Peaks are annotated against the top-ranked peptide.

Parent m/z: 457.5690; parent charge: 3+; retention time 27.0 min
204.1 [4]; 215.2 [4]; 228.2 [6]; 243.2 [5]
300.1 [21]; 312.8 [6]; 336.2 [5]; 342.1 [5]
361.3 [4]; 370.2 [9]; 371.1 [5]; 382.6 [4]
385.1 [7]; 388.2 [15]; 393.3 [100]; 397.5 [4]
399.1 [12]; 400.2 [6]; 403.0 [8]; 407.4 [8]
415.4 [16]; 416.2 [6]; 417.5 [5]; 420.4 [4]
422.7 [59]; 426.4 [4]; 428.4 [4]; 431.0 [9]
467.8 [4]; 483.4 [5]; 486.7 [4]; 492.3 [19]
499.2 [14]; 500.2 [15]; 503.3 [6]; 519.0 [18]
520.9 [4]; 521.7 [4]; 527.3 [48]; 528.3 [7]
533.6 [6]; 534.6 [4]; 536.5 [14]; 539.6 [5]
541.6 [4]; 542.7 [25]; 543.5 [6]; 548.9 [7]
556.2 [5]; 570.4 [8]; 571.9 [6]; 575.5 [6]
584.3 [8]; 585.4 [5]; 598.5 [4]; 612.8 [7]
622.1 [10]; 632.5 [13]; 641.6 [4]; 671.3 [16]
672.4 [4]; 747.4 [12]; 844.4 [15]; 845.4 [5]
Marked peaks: y2 (204.1); y4 (388.2); y5 (503.3); y6 (632.5); y7 (747.4); y8 (844.4); y8^2+ (422.7); y9^2+ (486.7); y10^2+ (536.5); b2 (300.1); b3 (399.1); b4 (527.3); b8^2+ (492.3); b9^2+ (548.9); b10^2+ (584.3); b11^2+ (612.8); b6^2+ or y4-18 (370.2); b4 iso1 (528.3); y8 iso1 (845.4)
Top hit: [Formyl]-RDVKPDEDLAGK
Conf.: fair, 80%
Neutral mass: 1369.685 Da

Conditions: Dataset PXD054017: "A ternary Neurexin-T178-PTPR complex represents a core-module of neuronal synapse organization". The study's record names Mus musculus and Rattus norvegicus. Conditions of this sample: material: brain membrane fraction; treatment: affinity purification with anti-RTN4R; method: Orbitrap Elite, CID top10. Proteins were proteolysed with trypsin. Expect fragment mass errors of up to 0.5 m/z.